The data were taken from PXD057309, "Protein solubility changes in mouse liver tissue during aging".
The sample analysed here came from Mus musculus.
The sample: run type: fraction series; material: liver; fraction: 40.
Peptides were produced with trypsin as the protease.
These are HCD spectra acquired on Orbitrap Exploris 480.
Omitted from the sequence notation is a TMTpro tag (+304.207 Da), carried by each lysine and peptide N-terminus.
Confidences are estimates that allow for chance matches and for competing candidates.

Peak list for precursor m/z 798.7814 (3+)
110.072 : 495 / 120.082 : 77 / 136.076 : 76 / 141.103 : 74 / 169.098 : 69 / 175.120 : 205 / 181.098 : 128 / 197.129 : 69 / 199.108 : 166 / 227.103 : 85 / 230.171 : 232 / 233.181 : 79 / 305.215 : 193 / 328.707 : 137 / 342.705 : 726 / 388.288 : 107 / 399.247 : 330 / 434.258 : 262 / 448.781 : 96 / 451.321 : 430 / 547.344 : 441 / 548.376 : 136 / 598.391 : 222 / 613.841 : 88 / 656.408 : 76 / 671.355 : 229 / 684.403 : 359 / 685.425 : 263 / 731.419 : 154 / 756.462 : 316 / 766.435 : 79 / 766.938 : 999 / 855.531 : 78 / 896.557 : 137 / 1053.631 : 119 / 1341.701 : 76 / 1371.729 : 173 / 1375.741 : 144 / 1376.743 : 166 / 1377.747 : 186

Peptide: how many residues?
It has 16 residues.

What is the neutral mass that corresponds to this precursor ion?
2393.322 Da, which is the difference m/z − 1.00728 multiplied by 3.

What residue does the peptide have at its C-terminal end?
K, that is, lysine.

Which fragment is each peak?
  110.072 imm(H)
  120.082 imm(F)
  181.098 PT-H2O internal
  199.108 PT internal
  305.215 tag ion
  342.705 b3²⁺
  399.247 b4²⁺
  434.258 b1
  448.781 b5²⁺
  451.321 y1
  547.344 b2
  598.391 y2
  613.841 b8²⁺
  656.408 a3
  671.355 b9²⁺
  684.403 b3
  685.425 y3
  756.462 y4
  855.531 y5
  896.557 b5
  1053.631 y7
  1341.701 b9

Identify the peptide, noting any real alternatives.
EIHLVSNEDPTVASFK (prob. 99%)

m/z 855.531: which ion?
m/z 855.531: y5, the last 5 residues (VASFK), charge 1+.

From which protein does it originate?
Protein mono-ADP-ribosyltransferase PARP9 (Parp9, Q8CAS9), residues 276 to 291.

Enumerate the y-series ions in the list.
y1, y2, y3, y4, y5 and y7.